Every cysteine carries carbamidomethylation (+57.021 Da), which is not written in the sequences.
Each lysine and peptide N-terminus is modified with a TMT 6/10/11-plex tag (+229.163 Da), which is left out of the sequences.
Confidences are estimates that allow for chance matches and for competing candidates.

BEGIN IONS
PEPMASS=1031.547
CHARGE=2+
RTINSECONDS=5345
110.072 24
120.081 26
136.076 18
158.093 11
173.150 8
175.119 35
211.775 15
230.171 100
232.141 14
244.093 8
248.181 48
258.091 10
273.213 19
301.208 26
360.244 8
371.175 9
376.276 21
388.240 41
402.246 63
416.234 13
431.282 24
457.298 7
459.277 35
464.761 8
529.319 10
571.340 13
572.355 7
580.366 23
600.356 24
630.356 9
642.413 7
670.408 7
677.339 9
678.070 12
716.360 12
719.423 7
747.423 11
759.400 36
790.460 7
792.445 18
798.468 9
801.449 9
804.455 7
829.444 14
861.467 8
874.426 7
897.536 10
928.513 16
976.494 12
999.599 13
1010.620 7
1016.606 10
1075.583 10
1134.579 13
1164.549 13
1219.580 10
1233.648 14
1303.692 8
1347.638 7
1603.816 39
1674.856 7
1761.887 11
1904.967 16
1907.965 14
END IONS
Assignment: ASAPCIVFIDEIDAVGR - confident
Modifications: only the fixed ones
Molecular formula: C88[13C]4H149N22[15N]O28S
Calculated monoisotopic mass: 2061.0768 Da
Explained intensity: 58%
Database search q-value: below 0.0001
Neutral mass: 2061.079 Da
Residues the ladder does not order: P4-C5, I12-D13, A14-V15
Explained peaks: immonium F (120.08), y(1)-NH3 (158.09), y(1) (175.12), intact tag (230.17), y(2) (232.14), internal PC (258.09), a(1) (273.21), b(1) (301.21), a(2) (360.24), internal PCI (371.18), b(2) (388.24), y(4) (402.25), a(3) (431.28), b(3) (459.28), y(6) (630.36), b(5) (716.36), y(7) (759.40), a(6) (801.45), b(6) (829.44), y(8) (874.43), b(7) (928.51), b(8) (1075.58), y(10) (1134.58), y(11) (1233.65), b(10) (1303.69), y(14) (1603.82), y(15) (1674.86), y(16) (1761.89)
Looks chimeric with: GGLNVGAVLM[Oxidation]LPDGFK (2+, m/z 1031.59): y(1) (376.28), b(3) (457.30), b(4) (571.34), y(3) (580.37), b(5) (670.41), y(5) (792.45), b(7) (798.47), b(8) (897.54), b(9) (1010.62)

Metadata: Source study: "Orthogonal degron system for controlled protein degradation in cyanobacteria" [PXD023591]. Taxon: Synechococcus elongatus PCC 7942 = FACHB-805. The study installs and optimizes an orthogonal degron system for inducible, controlled protein degradation in the cyanobacterium Synechococcus elongatus PCC 7942. Proteome-wide effects were assessed by TMT-labelled quantitative proteomics comparing uninduced cultures with cultures induced for 2 h and 4 h, three replicates each, all multiplexed in one run. The sample: strain: PCC 7942; method: TMT labelling, nanoLC-MS/MS Q Exactive HF-X, HCD DDA; mixed conditions: uninduced, 2 h induced, 4 h induced degron system (3 replicates each). The digestion used trypsin.